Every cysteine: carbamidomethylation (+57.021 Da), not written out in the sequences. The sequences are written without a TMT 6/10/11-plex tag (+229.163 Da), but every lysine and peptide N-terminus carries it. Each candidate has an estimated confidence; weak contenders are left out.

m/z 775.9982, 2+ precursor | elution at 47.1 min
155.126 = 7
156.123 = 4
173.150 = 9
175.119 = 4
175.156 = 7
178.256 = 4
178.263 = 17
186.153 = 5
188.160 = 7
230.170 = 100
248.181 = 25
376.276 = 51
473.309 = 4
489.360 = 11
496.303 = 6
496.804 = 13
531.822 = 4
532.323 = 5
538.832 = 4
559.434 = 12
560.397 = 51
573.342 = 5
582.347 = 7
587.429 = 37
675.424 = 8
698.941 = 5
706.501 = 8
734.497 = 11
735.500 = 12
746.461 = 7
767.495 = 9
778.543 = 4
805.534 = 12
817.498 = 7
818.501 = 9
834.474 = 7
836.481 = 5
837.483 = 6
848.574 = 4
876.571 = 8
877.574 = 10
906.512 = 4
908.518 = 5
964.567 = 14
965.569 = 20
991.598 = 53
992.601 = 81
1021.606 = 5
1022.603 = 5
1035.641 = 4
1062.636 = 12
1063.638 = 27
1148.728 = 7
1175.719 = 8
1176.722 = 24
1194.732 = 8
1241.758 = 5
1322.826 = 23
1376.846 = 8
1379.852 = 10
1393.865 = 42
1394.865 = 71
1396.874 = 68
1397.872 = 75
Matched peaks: 376.276 y1 +K, 489.360 y2 +I, 560.397 y3 +A, 675.424 y4 +D, 746.461 y5 +A, 817.498 y6 +A, 964.567 y7 +F, 587.429 b1 +K, 734.497 b2 +F, 805.534 b3 +A, 876.571 b4 +A, 991.598 b5 +D, 496.303 b5^2+, 1062.636 b6 +A, 531.822 b6^2+, 1175.719 b7 +I, 559.434 a1, 706.501 a2, 848.574 a4, 230.170 cleaved tag, 532.323 b6^2+ isotope
Potential peptides:
#1 KFAADAIK [confident, 99%]
PTMs: only the fixed ones; Calculated monoisotopic mass: 1549.9800 Da; Precursor error: +1.2 ppm; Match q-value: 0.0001; Measured neutral mass: 1549.982 Da

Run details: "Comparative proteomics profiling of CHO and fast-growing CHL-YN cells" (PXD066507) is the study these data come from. The sample material stems from Cricetulus griseus. The sample: tmt channels: CHO-K1-IgG cells, CHL-YN-IgG cells, lung tissue (triplicates); fraction: 24. The sample was digested using trypsin. Instrument: Orbitrap Fusion Lumos, HCD.